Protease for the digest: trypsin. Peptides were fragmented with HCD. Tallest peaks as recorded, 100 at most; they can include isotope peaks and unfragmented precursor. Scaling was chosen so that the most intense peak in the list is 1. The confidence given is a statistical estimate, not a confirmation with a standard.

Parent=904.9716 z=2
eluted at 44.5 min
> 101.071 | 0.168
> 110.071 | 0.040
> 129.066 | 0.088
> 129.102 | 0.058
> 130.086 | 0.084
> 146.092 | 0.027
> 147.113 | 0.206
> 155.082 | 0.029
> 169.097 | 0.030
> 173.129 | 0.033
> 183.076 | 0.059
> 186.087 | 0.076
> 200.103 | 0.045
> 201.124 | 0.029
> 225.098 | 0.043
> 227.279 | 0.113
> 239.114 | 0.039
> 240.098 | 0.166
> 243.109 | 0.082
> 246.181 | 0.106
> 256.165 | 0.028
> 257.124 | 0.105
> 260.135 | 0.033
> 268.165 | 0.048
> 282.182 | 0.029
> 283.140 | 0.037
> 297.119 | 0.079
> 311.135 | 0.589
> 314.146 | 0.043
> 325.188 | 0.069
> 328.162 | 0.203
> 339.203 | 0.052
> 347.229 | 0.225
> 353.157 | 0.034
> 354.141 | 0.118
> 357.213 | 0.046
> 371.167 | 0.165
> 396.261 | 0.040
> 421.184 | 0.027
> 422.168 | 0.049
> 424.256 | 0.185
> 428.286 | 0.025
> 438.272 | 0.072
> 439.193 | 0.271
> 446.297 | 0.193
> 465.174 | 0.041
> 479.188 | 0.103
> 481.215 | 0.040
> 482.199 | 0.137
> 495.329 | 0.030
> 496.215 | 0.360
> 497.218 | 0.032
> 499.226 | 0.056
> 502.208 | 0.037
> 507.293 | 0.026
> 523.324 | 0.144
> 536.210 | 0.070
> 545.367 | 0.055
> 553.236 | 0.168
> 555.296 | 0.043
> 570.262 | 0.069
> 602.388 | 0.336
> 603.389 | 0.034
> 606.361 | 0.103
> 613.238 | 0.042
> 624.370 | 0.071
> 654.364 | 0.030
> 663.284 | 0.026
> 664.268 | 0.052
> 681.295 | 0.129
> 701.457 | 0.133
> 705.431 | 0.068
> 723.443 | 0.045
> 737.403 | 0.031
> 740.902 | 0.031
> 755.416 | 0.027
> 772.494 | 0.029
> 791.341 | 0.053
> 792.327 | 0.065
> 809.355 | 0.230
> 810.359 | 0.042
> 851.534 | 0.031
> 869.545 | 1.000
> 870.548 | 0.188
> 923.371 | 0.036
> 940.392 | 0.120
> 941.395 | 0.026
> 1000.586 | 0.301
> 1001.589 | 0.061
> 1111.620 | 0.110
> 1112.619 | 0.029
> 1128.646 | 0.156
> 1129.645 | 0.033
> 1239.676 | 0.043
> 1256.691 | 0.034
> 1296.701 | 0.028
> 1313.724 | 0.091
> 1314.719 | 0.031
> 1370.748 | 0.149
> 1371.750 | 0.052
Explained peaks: 101.07 is Imm-Q; 129.10 is y1-H2O+; 130.09 is y1-NH3+; 147.11 is y1+; 155.08 is a2+; 169.10 is int PA; 173.13 is int VT-CO; 183.08 is b2+; 186.09 is int QG; 200.10 is int AQ; 201.12 is int VT; 243.11 is int QGG; 246.18 is y2+; 256.17 is int VGV; 257.12 is int QQ; 268.17 is int PAV; 283.14 is a3+; 311.14 is b3+; 314.15 is int QQG; 325.19 is int PAVG; 328.16 is int AQQ; 347.23 is y3+; 357.21 is int GVVT; 371.17 is int QQGG; 421.18 is b4-H2O+; 422.17 is b4-NH3+; 424.26 is int PAVGV; 428.29 is y4-H2O+; 439.19 is b4+; 446.30 is y4+; 479.19 is b5-NH3+; 496.22 is b5+; 497.22 is b5+ isotope; 523.32 is int PAVGVV; 536.21 is b6-NH3+; 545.37 is y5+; 553.24 is b6+; 602.39 is y6+; 603.39 is y6+ isotope; 663.28 is b7-H2O+; 664.27 is b7-NH3+; 681.30 is b7+; 701.46 is y7+; 740.90 is y15-H2O++; 772.49 is y8+; 791.34 is b8-H2O+; 792.33 is b8-NH3+; 809.36 is b8+; 810.36 is b8+ isotope; 851.53 is y9-H2O+; 869.55 is y9+; 870.55 is y9+ isotope; 923.37 is b9-NH3+; 940.39 is b9+; 941.40 is b9+ isotope; 1000.59 is y10+; 1001.59 is y10+ isotope; 1111.62 is y11-NH3+; 1112.62 is y11-NH3+ isotope; 1128.65 is y11+; 1129.65 is y11+ isotope; 1239.68 is y12-NH3+; 1296.70 is y13-NH3+; 1313.72 is y13+; 1314.72 is y13+ isotope; 1370.75 is y14+; 1371.75 is y14+ isotope
Leading candidate: (pyro)-QAQQGGQQMPAVGVVTVK, probability 99%
Mods: cyclisation to pyroglutamate on the N-terminus
Chemical formula: C77H129N23O25S
Theoretical neutral mass: 1807.9251 Da
Precursor error: +2.0 ppm
Bonds covered: 16 of 17
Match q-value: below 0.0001